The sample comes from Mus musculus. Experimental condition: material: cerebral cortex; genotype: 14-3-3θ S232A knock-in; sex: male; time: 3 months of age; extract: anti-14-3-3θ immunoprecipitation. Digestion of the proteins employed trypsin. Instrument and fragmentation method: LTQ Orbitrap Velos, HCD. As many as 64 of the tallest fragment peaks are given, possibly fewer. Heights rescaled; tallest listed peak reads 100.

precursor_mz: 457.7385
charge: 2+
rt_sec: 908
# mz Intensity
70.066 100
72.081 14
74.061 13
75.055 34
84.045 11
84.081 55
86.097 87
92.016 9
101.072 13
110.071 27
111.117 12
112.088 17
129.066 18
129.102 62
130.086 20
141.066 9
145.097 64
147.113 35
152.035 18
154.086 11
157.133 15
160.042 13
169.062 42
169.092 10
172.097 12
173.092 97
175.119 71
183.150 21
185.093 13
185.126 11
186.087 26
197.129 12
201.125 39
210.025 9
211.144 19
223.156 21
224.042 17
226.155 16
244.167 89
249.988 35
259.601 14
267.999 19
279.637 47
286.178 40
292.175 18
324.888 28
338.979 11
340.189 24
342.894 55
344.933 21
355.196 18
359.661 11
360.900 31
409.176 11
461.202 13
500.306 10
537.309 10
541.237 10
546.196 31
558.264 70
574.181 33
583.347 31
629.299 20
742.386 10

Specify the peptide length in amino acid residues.
9 residues in total.

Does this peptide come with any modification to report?
Negative.

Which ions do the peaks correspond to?
175.119: y1 +R, 558.264: y5, 279.637: y5++, 629.299: y6 +A, 742.386: y7 +L, 173.092: b2 +TA, 286.178: b3 +L, 541.237: y5-NH3, 74.061: a1, 145.097: a2, 70.066: immonium P, 86.097: immonium L/I, 112.088: immonium R-NH3

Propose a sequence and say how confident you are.
TALAPGNDR
Conf.: 99%

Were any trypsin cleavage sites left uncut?
Missed sites: 0.

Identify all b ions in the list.
b2 and b3.

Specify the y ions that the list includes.
y1, y5, y6 and y7.

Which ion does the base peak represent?
The identity of the m/z 70.066 peak is immonium P: the immonium ion of proline.